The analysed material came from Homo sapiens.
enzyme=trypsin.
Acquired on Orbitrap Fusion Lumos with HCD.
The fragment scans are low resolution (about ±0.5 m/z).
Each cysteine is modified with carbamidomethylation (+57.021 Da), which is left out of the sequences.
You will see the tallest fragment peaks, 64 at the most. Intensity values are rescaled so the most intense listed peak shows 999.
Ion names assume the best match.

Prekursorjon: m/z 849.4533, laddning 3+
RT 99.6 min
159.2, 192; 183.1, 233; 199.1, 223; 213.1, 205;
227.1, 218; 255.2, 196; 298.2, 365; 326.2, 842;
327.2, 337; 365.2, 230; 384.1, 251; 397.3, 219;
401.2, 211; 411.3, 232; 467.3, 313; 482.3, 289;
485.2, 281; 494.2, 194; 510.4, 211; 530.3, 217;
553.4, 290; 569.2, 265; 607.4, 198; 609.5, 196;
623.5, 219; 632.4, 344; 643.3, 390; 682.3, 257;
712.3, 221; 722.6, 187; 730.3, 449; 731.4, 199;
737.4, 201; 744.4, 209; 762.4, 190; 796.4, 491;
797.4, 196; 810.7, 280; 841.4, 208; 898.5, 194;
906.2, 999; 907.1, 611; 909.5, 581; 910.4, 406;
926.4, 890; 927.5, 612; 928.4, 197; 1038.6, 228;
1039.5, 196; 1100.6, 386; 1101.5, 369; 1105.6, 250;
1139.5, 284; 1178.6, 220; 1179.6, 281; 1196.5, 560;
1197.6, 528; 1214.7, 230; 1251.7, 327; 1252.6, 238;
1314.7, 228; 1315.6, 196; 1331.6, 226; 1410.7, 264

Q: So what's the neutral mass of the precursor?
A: 2545.338 Da, found by subtracting 1.00728 from the m/z and multiplying the difference by 3.

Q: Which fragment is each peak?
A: 401.2 [b4], 482.3 [y4], 530.3 [b5], 569.2 [y5], 643.3 [b6], 682.3 [y6], 712.3 [b7-H2O], 730.3 [b7], 731.4 [b7 isotope], 762.4 [y14²⁺], 796.4 [y7], 797.4 [y7 isotope], 898.5 [a9], 909.5 [y8], 910.4 [y8 isotope], 926.4 [b9], 927.5 [b9 isotope], 1038.6 [y9], 1139.5 [y10], 1178.6 [y11-H2O], 1179.6 [y11-NH3], 1196.5 [y11 or y22²⁺], 1251.7 [b12], 1252.6 [b12 isotope], 1410.7 [y13]

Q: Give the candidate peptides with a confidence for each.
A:
- PGFVELSPVPIDVGTEINLSFSTK	99%

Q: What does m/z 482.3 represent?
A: m/z 482.3: y4, the last 4 residues (FSTK), charge 1+.

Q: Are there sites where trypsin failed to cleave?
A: No, none.

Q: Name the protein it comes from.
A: Laminin subunit alpha-2 (LAMA2, P24043), residues 2534 to 2557.